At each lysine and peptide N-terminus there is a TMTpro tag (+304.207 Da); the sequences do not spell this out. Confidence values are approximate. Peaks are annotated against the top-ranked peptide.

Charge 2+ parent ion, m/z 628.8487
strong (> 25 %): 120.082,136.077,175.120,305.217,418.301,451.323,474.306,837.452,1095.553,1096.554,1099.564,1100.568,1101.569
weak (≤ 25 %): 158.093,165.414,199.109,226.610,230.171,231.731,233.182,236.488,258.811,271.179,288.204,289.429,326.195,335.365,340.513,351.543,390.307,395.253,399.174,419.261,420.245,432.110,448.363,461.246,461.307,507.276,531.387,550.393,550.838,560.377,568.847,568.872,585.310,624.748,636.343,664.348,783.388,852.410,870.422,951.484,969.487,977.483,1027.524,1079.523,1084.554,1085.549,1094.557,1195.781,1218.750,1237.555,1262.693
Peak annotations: 175.120 -> y1, 288.204 -> y2, 474.306 -> y4, 837.452 -> y7, 420.245 -> b1, 507.276 -> b2, 783.388 -> b4, 870.422 -> b5, 969.487 -> b6, 158.093 -> y1-NH3, 271.179 -> y2-NH3, 852.410 -> b5-H2O, 951.484 -> b6-H2O, 120.082 -> immonium F, 305.217 -> intact tag
Sequence: DSFESVIR
Reliability: 99%
Modified residues: only the fixed ones
Elemental formula: C49[13C]7H90N12[15N]2O18
Share of listed intensity explained: 37%
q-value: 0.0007
Protein: Putative pre-mRNA-splicing factor ATP-dependent RNA helicase DHX32 (Dhx32, Q8BZS9)
Protein's organism: Mus musculus
Precursor neutral mass: 1255.683 Da

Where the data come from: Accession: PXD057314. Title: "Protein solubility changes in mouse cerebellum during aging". In terms of species, the sample is from Mus musculus. The proteins were cleaved with trypsin. The instrument in this experiment was Orbitrap Exploris 480; ions were fragmented by HCD.